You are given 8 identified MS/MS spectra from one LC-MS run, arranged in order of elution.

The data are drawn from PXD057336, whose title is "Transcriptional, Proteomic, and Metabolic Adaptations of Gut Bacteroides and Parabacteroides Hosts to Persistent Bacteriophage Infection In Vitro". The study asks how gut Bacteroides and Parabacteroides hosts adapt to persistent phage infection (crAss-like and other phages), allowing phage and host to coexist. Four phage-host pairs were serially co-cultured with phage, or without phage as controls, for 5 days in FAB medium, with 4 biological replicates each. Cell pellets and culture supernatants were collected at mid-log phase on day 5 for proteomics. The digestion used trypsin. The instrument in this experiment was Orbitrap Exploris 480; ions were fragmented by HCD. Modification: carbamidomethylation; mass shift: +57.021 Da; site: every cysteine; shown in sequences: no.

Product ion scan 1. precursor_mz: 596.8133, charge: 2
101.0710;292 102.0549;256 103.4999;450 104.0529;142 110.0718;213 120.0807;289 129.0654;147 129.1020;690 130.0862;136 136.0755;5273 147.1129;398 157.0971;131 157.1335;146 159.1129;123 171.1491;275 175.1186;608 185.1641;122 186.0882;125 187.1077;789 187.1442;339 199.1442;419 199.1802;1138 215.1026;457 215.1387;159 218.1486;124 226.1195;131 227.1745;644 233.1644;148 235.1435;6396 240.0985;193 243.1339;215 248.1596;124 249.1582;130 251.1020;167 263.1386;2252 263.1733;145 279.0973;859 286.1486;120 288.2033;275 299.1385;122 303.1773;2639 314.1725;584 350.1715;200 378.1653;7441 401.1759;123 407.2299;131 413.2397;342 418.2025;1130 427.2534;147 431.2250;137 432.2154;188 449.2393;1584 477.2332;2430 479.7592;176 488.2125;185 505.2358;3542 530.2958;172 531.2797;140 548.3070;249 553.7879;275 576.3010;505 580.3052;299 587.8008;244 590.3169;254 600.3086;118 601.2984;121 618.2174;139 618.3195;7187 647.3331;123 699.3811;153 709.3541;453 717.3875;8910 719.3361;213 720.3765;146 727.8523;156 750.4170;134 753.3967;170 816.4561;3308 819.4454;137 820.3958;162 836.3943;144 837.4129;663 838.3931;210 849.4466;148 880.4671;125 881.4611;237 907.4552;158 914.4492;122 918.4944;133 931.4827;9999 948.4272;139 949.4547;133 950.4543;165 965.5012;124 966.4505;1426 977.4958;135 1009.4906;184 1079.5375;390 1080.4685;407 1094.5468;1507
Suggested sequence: LLEQEYEIR
Assignment confidence: 0.90
Stretches of unproven order: Y6-E7
Fragment annotation: 101.0710: immonium Q, 102.0549: immonium E, 136.0755: immonium Y, 175.1186: y1, 199.1802: a2, 227.1745: b2, 288.2033: y2, 580.3052: y4, 587.8008: precursor-H2O(2+), 709.3541: y5, 820.3958: y6-NH3, 837.4129: y6, 948.4272: y7-H2O, 966.4505: y7, 1079.5375: y8
Likely also present: VYDVVISDGAR [z=2] - 263.1386: b2, 303.1773: y3, 378.1653: b3, 418.2025: y4, 477.2332: b4, 505.2358: y5, 576.3010: b5, 618.3195: y6, 717.3875: y7, 816.4561: y8, 931.4827: y9, 1094.5468: y10

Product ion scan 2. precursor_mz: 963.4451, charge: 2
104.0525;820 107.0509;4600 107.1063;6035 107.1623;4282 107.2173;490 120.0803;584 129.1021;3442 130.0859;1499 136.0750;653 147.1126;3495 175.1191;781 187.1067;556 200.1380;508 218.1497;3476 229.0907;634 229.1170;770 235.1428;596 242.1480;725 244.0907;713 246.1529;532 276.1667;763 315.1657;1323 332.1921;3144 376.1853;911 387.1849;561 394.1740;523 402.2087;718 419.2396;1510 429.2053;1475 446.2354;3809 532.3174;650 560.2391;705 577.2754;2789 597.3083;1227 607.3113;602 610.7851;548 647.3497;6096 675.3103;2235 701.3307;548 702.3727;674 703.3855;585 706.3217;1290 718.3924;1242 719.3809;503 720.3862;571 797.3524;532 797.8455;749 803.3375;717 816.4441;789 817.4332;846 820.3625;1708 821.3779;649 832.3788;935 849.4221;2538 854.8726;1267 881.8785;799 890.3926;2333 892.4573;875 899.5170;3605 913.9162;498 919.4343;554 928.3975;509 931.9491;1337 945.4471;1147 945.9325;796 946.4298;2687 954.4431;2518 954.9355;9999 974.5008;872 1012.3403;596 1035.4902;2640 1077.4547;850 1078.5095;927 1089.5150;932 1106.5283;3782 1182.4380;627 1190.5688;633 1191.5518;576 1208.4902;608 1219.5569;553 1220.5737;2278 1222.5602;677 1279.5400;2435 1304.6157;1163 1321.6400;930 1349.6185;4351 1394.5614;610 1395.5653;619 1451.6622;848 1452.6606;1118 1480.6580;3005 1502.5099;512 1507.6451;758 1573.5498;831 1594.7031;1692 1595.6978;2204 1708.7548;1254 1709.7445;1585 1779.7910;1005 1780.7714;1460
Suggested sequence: VYRIDAMDAANEMNNAK
Assignment confidence: 0.99
Stretches of unproven order: D8-A9
Fragment annotation: 104.0525: immonium M, 129.1021: y1-H2O, 130.0859: y1-NH3, 136.0750: immonium Y, 147.1126: y1, 200.1380: y2-H2O, 218.1497: y2, 229.0907: NN internal, 229.1170: ID internal, 235.1428: a2, 244.0907: NE internal, 315.1657: y3-NH3, 332.1921: y3, 402.2087: b3-NH3, 419.2396: b3, 429.2053: y4-NH3, 446.2354: y4, 532.3174: b4, 560.2391: y5-NH3, 577.2754: y5, 610.7851: b11(2+), 647.3497: b5, 675.3103: b12(2+), 706.3217: y6, 718.3924: b6, 797.8455: b14(2+), 803.3375: y7-NH3, 820.3625: y7, 832.3788: y15(2+), 849.4221: b7, 854.8726: b15(2+), 881.8785: b16-NH3(2+), 890.3926: b16(2+), 913.9162: y16(2+), 946.4298: b8-H2O, 954.4431: precursor-H2O(2+), 954.9355: precursor-NH3(2+), 1035.4902: b9, 1077.4547: y10, 1089.5150: b10-NH3, 1106.5283: b10, 1208.4902: y11, 1220.5737: b11, 1279.5400: y12, 1349.6185: b12, 1394.5614: y13, 1395.5653: y13 isotope, 1452.6606: a13, 1480.6580: b13, 1507.6451: y14, 1594.7031: b14, 1595.6978: b14 isotope, 1708.7548: b15, 1709.7445: b15 isotope, 1779.7910: b16

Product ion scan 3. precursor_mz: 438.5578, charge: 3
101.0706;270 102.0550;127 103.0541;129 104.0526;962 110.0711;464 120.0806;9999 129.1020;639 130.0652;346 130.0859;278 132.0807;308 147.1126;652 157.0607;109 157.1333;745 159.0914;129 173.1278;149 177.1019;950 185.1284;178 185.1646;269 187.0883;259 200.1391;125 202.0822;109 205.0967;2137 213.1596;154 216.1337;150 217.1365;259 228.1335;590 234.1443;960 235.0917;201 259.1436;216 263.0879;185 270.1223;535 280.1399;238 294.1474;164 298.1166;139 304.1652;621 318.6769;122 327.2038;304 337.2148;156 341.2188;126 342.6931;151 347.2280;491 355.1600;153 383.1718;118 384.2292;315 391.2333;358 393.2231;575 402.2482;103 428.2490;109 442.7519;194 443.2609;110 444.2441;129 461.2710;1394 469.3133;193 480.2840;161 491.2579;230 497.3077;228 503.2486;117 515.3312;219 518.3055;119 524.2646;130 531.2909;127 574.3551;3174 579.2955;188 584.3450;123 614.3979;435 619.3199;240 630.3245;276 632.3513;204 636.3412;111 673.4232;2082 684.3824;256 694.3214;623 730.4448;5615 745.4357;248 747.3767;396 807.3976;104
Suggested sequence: EWNSIGHVPFK
Assignment confidence: 0.90
Stretches of unproven order: E1-N3, S4-I5, G6-V8, P9-F10
Fragment annotation: 102.0550: a1, 110.0711: immonium H, 120.0806: immonium F, 129.1020: y1-H2O, 130.0859: y1-NH3, 147.1126: y1, 159.0914: immonium W, 298.1166: b2-H2O, 342.6931: y6(2+), 391.2333: y3, 442.7519: y8(2+), 491.2579: y9-NH3(2+), 684.3824: y6
Likely also present: FGVINISK [z=2] - 205.0967: b2, 234.1443: y2, 304.1652: b3, 347.2280: y3, 461.2710: y4, 531.2909: b5, 574.3551: y5, 673.4232: y6, 730.4448: y7

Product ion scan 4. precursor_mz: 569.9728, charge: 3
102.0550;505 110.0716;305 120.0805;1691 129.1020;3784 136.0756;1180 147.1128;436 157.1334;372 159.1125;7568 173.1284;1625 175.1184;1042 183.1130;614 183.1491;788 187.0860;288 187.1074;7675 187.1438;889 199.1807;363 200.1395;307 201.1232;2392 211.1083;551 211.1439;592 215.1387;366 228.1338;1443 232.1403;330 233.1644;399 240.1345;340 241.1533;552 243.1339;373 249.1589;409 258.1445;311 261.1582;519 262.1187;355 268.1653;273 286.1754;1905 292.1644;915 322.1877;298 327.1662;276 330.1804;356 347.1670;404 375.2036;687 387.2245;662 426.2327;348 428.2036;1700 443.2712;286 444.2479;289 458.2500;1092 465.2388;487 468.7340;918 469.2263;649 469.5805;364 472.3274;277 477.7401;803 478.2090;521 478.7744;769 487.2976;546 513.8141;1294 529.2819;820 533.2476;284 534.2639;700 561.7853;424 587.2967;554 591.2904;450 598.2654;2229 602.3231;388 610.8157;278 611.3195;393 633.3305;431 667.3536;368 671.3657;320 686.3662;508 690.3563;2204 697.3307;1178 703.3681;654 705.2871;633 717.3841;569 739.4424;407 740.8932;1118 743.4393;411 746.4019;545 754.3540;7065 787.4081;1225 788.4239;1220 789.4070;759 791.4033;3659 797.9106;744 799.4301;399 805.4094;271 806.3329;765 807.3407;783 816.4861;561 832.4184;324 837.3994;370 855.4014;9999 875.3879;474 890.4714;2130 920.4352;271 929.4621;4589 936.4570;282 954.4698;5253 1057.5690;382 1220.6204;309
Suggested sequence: INFLYKPTEDLQAR
Assignment confidence: 0.98
From protein: TonB-dependent receptor (DWX27_06960, A0AAQ0RTQ3); Location: 490-503; Stretches of unproven order: T8-E9, L11-A13
Fragment annotation: 102.0550: immonium E, 120.0805: immonium F, 136.0756: immonium Y, 175.1184: y1, 200.1395: a2, 211.1083: b2-NH3, 228.1338: b2, 375.2036: b3, 465.2388: y8(2+), 487.2976: y4, 529.2819: y9(2+), 602.3231: y5, 610.8157: y10(2+), 611.3195: b10(2+), 633.3305: b5-H2O, 667.3536: y11(2+), 740.8932: y12(2+), 789.4070: y13-NH3(2+), 797.9106: y13(2+), 832.4184: y7, 929.4621: y8, 1057.5690: y9, 1220.6204: y10
Likely also present: SVVTGVEM[Oxidation]FR [z=2] - 187.1074: b2, 286.1754: b3, 322.1877: y2, 387.2245: b4, 444.2479: b5, 598.2654: y4, 697.3307: y5, 754.3540: y6, 855.4014: y7, 954.4698: y8

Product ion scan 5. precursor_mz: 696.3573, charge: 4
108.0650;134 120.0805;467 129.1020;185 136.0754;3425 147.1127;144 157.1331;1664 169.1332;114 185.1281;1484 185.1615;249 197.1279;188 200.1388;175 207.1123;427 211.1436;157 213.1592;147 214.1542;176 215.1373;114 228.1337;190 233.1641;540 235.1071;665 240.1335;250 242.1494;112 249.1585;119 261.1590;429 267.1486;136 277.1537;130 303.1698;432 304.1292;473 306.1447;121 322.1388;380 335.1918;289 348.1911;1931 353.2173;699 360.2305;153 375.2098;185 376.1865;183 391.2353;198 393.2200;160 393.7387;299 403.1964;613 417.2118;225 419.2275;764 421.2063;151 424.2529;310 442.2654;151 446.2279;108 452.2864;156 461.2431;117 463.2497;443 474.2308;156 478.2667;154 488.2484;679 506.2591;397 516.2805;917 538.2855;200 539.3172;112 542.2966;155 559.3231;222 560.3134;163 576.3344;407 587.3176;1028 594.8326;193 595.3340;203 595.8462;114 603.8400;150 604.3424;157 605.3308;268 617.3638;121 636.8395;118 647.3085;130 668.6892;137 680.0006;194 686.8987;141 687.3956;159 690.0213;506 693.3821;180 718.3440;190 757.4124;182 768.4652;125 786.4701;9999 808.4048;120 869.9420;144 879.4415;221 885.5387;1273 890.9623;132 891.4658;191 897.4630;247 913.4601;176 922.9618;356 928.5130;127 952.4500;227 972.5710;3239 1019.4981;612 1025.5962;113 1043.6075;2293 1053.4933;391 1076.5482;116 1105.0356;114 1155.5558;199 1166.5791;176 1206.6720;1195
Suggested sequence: FIVITGNPDSPLAHESDVCLSTGKPK
Assignment confidence: 0.90
Stretches of unproven order: F1-I2, G6-N7, P8-D9, P11-L20, S21-P25
Fragment annotation: 120.0805: immonium F, 129.1020: y1-H2O, 147.1127: y1, 233.1641: a2, 261.1590: b2, 360.2305: b3, 617.3638: y6, 680.0006: y19(3+), 808.4048: y23(3+), 869.9420: y16(2+), 879.4415: b25(3+), 913.4601: y17(2+), 1019.4981: y19(2+), 1105.0356: y21(2+), 1155.5558: y22(2+)
Likely also present: ALYASVPIIQSTK [z=2] - 185.1281: b2, 335.1918: y3, 348.1911: b3, 419.2275: b4, 463.2497: y4, 506.2591: b5, 576.3344: y5, 605.3308: b6, 786.4701: y7, 885.5387: y8, 972.5710: y9, 1043.6075: y10, 1206.6720: y11

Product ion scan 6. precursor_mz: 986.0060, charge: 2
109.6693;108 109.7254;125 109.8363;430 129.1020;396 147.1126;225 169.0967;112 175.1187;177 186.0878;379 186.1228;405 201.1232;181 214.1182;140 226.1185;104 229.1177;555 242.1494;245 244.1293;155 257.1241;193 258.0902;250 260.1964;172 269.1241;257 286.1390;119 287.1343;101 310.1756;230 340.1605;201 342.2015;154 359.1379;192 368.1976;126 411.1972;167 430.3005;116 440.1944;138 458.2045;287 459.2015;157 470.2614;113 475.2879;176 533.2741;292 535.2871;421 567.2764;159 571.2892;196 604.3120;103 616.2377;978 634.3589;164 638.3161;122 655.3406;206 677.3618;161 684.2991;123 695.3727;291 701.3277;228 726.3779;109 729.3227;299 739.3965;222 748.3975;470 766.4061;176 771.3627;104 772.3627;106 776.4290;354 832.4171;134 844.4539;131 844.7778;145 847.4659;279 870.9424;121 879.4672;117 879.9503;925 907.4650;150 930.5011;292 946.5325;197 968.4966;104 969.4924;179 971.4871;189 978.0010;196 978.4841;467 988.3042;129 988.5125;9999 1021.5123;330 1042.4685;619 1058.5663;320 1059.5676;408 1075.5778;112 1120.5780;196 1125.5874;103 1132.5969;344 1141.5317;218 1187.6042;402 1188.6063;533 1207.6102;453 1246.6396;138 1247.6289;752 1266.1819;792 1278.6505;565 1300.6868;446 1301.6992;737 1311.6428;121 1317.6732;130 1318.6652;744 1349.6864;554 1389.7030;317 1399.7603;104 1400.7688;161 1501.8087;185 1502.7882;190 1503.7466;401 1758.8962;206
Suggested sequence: NVPCTVIEAGPCVVTQVK
Assignment confidence: 0.90
Stretches of unproven order: N1-V2, P3-T5, A9-G10, P11-V14, T15-V17
Fragment annotation: 129.1020: y1-H2O, 147.1126: y1, 186.1228: a2, 214.1182: b2, 475.2879: y4, 870.9424: y16-NH3(2+), 930.5011: y8, 1058.5663: y10, 1059.5676: y10 isotope, 1187.6042: y11, 1188.6063: y11 isotope, 1300.6868: y12, 1399.7603: y13, 1400.7688: y13 isotope

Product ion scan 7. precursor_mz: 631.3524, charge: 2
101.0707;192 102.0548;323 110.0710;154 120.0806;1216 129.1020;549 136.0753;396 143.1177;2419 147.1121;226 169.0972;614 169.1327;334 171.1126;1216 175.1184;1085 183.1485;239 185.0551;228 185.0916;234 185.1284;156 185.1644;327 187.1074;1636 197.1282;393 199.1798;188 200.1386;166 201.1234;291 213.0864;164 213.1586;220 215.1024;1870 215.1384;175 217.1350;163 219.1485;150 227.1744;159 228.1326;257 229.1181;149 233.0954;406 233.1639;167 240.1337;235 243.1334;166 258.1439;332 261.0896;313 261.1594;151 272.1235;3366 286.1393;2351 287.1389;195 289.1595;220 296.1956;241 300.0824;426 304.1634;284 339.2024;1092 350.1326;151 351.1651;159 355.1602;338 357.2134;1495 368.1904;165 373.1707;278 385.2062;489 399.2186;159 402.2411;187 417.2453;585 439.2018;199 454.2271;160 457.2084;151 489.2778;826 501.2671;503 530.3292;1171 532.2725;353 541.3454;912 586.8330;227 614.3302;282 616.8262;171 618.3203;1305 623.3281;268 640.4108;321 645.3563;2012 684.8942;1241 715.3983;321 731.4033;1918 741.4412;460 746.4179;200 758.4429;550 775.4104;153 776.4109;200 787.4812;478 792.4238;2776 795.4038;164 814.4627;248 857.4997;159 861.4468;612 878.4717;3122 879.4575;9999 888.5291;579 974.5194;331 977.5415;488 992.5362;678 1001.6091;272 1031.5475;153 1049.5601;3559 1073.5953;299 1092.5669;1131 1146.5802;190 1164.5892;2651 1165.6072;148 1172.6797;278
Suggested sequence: EMLTFVPGIVR
Assignment confidence: 0.90
Stretches of unproven order: E1-M2, P7-V10
Fragment annotation: 102.0548: a1, 120.0806: immonium F, 175.1184: y1, 233.0954: a2, 261.0896: b2, 457.2084: b4-H2O, 541.3454: y5, 640.4108: y6, 787.4812: y7, 888.5291: y8, 1001.6091: y9
Likely also present: GIDVFLESLNR [z=2] - 171.1126: b2, 286.1393: b3, 289.1595: y2, 385.2062: b4, 489.2778: y4, 532.2725: b5, 618.3203: y5, 645.3563: b6, 731.4033: y6, 878.4717: y7, 974.5194: b9, 977.5415: y8, 1092.5669: y9

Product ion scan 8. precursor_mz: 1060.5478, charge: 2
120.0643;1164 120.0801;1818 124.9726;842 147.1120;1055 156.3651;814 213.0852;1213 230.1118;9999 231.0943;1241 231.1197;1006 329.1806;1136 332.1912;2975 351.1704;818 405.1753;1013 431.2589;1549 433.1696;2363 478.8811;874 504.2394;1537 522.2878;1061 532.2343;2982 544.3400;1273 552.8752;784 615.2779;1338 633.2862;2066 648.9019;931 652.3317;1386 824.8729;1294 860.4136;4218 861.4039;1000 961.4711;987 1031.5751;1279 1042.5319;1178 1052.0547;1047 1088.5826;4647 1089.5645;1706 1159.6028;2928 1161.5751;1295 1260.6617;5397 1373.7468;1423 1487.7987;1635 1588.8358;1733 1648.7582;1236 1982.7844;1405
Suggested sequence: [Gln->pyro-Glu]-QSSFVTNLTAGMDQIIVGQK
Assignment confidence: 0.90
Stretches of unproven order: Q1-F4, M12-I15, G18-Q19
Fragment annotation: 120.0801: immonium F, 147.1120: y1, 230.1118: TAG internal, 329.1806: TNL internal, 332.1912: y3, 405.1753: a4, 431.2589: y4, 433.1696: b4, 532.2343: b5, 544.3400: y5, 615.2779: b6-H2O, 633.2862: b6, 860.4136: b8, 961.4711: b9, 1031.5751: y9, 1088.5826: y10, 1159.6028: y11, 1260.6617: y12, 1373.7468: y13, 1487.7987: y14, 1588.8358: y15